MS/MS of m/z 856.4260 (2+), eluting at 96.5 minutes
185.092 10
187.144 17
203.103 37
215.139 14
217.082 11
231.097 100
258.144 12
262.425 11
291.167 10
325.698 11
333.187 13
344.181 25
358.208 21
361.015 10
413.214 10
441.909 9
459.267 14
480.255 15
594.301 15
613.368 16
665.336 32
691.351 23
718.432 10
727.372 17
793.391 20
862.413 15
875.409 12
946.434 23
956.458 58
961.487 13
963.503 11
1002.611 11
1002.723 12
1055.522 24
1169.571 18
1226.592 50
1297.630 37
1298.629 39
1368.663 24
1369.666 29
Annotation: {"231.097": "b2", "956.458": "y8", "1226.592": "y11", "1298.629": "y12+i", "203.103": "a2", "1297.630": "y12", "665.336": "y6", "1369.666": "y13+i", "344.181": "b3", "1368.663": "y13", "1055.522": "y9", "793.391": "y7", "1169.571": "y10", "594.301": "y5", "480.255": "y4", "333.187": "y3"}
Best hit: TEIAAGNVYQANFTGR - high, 99%
Share of listed intensity explained: 62% | Taxon: Chlorobaculum tepidum | Order not shown by the fragments: T1-E2, T14-R16

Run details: The analysed material came from Chlorobaculum tepidum TLS. Experimental condition: material: whole cell lysate; time: 40 hours post incubation. The proteins had been digested by trypsin. Fragmentation was carried out by HCD.